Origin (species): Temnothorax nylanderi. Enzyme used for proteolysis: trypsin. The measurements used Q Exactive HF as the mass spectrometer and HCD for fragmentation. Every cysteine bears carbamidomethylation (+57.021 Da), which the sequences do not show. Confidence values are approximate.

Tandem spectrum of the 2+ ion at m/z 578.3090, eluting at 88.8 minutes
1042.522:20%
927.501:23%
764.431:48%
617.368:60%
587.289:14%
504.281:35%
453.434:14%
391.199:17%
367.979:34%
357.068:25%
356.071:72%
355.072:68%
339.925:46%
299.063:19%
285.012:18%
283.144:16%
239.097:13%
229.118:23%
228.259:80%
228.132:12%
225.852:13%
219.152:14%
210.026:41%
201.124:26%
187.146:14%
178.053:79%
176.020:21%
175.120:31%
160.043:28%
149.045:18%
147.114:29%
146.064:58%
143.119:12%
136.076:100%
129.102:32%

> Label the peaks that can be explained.
175.120 is y1, 391.199 is y3, 504.281 is y4, 617.368 is y5, 764.431 is y6, 927.501 is y7, 1042.522 is y8, 229.118 is b2, 201.124 is a2, 136.076 is immonium Y

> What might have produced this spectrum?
{"LDYFLISER": "99%"}

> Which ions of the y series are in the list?
y1, y3, y4, y5, y6, y7 and y8.

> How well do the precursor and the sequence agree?
The theoretical m/z is 578.3059, which gives an error of +5.4 ppm.